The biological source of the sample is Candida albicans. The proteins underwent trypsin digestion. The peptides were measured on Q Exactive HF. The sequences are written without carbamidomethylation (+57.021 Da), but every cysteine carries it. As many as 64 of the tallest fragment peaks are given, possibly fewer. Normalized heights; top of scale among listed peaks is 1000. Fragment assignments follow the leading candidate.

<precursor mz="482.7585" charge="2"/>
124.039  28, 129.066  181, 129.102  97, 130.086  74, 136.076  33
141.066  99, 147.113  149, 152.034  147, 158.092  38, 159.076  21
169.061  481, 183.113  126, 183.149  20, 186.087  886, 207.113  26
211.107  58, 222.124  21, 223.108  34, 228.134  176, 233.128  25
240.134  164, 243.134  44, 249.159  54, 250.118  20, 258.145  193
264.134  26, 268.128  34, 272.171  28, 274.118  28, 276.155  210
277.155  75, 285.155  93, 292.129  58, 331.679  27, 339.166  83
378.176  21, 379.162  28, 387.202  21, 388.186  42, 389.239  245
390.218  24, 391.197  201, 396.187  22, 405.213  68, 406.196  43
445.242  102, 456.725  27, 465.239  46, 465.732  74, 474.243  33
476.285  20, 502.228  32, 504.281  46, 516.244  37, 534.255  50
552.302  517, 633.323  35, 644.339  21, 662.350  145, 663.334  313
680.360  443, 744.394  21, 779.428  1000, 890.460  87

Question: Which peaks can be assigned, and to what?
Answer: y1-H2O (129.102) | y1-NH3 (130.086) | imm(Y) (136.076) | y1 (147.113) | a2 (158.092) | b2-NH3 (169.061) | b2 (186.087) | internal-QV (228.134) | internal-LE (243.134) | internal-YL-CO (249.159) | y2-H2O (258.145) | internal-QY-CO (264.134) | b3-NH3 (268.128) | y2 (276.155) | internal-YL (277.155) | b3 (285.155) | internal-QY (292.129) | y5-H2O++ (331.679) | internal-YLE-H2O (388.186) | y3 (389.239) | y6++ (390.218) | internal-VQY (391.197) | b4-NH3 (396.187) | internal-QYL (405.213) | internal-YLE (406.196) | y7-H2O++ (445.242) | prec-NH3++ (474.243) | internal-VQYL (504.281) | internal-QYLE (534.255) | y4 (552.302) | y5-H2O (662.350) | y5-NH3 (663.334) | y5 (680.360) | y6 (779.428) | y7-NH3 (890.460)

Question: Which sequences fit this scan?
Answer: GQVQYLEK, 0.99